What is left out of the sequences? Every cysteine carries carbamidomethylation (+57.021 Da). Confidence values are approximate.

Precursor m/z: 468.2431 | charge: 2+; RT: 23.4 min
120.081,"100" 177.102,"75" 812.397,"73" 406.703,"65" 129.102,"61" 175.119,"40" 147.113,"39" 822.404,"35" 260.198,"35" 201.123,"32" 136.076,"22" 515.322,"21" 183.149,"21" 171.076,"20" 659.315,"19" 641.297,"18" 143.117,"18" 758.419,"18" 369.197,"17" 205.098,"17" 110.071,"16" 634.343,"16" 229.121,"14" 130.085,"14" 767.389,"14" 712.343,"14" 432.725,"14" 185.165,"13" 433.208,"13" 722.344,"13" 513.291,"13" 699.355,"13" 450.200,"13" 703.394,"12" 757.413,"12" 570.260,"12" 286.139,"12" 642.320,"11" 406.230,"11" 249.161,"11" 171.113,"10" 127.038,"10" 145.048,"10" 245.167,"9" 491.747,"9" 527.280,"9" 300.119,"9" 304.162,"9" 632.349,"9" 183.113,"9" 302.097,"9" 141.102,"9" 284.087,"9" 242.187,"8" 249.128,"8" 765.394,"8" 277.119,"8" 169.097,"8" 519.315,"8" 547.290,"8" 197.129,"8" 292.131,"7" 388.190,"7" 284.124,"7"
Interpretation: LGMDISATK (90%)
PTMs: none
Elemental formula: C39H70N10O14S
Calculated mass: 934.4794 Da
Explained intensity: 18%
Backbone bonds with an ion: 6 of 8
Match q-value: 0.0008
Protein: Phenylalanine--tRNA ligase beta subunit (FARSB, A0AAA9SPL5)
Protein's organism: Bos taurus
What each peak is: 129.102 -> y1-H2O | 130.085 -> y1-NH3 | 143.117 -> a2 | 147.113 -> y1 | 171.113 -> b2 | 406.230 -> y4 | 519.315 -> y5 | 634.343 -> y6 | 822.404 -> y8

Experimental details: Species of origin: Bos taurus. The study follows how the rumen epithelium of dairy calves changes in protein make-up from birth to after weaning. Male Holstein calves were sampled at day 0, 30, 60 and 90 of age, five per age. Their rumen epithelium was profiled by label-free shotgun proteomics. Conditions of this sample: strain: Holstein; material: rumen epithelium. The peptides result from digestion with trypsin. Instrument: Q Exactive HF, HCD.